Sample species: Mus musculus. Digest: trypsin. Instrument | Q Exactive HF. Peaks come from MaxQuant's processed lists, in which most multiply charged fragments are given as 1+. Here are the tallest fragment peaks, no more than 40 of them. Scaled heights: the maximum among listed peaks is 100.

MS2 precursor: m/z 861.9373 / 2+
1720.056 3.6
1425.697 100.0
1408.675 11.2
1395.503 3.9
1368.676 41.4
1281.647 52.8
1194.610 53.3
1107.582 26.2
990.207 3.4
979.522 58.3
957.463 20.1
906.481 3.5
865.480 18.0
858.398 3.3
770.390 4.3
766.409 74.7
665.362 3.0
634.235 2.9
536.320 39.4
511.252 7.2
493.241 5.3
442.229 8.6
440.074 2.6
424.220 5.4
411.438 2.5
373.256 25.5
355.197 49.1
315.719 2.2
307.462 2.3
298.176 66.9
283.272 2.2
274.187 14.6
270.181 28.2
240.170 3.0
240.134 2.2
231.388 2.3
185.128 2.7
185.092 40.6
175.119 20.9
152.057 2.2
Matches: {"[Acetyl]-AALGSSSQNVTEYVVR": 0.99}
PTMs: acetylation on the N-terminus | Formula: C73H119N21O27 | Precursor mass error: +0.9 ppm | Backbone bonds with an ion: 14 of 15 | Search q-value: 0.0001 | Taxon: Mus musculus | Order taken from the database: A1-A2
Fragment matches: 1425.697 = y13; 766.409 = y6; 298.176 = b3; 979.522 = y8; 1194.610 = y10; 1281.647 = y11; 355.197 = b4; 1368.676 = y12; 185.092 = b2; 536.320 = y4; 270.181 = a3; 1107.582 = y9; 373.256 = y3; 175.119 = y1; 957.463 = b10; 865.480 = y7; 274.187 = y2; 1408.675 = y13-NH3; 442.229 = b5; 511.252 = b6-H2O; 424.220 = b5-H2O; 858.398 = b9; 665.362 = y5; 185.128 = internal AL